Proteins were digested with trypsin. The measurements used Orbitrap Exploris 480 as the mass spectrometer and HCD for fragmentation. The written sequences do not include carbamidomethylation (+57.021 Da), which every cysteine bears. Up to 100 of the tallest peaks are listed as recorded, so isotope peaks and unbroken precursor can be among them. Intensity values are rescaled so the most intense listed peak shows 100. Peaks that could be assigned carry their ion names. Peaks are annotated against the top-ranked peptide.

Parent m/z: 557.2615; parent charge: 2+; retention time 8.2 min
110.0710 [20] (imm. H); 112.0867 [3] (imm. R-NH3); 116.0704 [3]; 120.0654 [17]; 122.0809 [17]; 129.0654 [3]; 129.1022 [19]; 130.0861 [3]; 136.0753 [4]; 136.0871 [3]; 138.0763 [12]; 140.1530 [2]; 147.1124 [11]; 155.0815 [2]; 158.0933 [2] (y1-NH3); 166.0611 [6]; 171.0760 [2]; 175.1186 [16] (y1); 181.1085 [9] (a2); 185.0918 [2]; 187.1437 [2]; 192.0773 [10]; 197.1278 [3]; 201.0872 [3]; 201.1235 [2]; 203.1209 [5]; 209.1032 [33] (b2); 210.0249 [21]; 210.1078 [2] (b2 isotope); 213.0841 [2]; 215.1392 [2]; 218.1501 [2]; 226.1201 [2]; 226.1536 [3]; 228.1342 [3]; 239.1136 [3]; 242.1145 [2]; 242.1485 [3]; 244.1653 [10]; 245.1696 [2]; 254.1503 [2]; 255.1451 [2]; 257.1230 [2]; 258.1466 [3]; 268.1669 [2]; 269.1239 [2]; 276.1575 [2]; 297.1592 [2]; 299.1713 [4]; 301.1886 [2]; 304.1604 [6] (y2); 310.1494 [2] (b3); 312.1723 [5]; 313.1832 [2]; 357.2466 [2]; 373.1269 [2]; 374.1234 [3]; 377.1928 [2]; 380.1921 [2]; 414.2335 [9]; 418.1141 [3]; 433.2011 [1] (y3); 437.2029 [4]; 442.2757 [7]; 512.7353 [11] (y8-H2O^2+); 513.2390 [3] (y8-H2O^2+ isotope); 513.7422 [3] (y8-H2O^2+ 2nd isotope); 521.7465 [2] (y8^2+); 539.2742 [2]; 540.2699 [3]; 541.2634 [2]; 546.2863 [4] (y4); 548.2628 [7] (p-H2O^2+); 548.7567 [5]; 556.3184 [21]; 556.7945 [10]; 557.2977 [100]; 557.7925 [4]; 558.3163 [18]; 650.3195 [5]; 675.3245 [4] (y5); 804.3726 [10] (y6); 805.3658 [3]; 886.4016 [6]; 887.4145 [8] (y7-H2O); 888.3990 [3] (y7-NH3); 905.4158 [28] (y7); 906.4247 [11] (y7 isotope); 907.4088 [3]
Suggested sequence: AHTEEIEER, very strong
Modified residues: none
Elemental formula: C45H72N14O19
Calculated mass: 1112.5098 Da
Share of listed intensity explained: 31%
Bonds covered: 8 of 8
Order not shown by the fragments: none